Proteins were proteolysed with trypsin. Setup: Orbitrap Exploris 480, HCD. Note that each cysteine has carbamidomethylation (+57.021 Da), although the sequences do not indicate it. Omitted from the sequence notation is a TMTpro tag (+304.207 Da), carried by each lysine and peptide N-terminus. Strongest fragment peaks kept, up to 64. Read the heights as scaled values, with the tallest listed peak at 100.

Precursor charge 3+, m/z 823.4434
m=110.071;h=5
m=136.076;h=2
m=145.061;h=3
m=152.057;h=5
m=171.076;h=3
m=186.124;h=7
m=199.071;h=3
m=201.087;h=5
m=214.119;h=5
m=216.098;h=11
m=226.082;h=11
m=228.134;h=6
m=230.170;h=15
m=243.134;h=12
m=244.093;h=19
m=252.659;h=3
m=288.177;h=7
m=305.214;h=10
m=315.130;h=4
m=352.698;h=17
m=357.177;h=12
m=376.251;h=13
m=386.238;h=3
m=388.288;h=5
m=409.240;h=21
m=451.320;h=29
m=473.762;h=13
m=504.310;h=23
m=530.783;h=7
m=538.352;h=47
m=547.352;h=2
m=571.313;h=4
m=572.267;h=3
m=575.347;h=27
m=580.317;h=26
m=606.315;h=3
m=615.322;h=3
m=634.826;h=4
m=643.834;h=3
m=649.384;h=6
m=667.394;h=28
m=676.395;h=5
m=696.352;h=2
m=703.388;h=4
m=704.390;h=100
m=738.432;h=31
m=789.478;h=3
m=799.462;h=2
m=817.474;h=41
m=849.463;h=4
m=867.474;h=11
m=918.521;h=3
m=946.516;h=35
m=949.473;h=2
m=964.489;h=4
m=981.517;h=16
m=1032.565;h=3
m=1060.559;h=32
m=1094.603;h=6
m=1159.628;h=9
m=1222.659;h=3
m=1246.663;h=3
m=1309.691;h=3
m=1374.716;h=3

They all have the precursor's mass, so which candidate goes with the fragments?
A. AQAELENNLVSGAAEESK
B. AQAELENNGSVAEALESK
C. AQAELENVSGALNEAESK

C. Looking at matched b and y ions, we get 11 for A, 10 for B and 19 for C.

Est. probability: 99%
Fragment assignments: int. SG 145.061, int. NV-CO 186.124, int. AE 201.087, int. NV 214.119, int. SGA 216.098, int. EN-H2O 226.082, int. LN 228.134, int. EL 243.134, int. EN 244.093, whole tag 305.214, int. NEA 315.130, int. LEN 357.177, b1 376.251, y1 451.320, b2 504.310, y2 538.352, a3 547.352, b3 575.347, y3-H2O 649.384, y3 667.394, a4 676.395, b4 704.390, y4 738.432, a5 789.478, b5-H2O 799.462, b5 817.474, y5-H2O 849.463, y5 867.474, a6 918.521, b6 946.516, y6-NH3 964.489, y6 981.517, a7 1032.565, b7 1060.559, y7 1094.603, b8 1159.628, y9 1222.659, b9 1246.663, y10 1309.691, b11 1374.716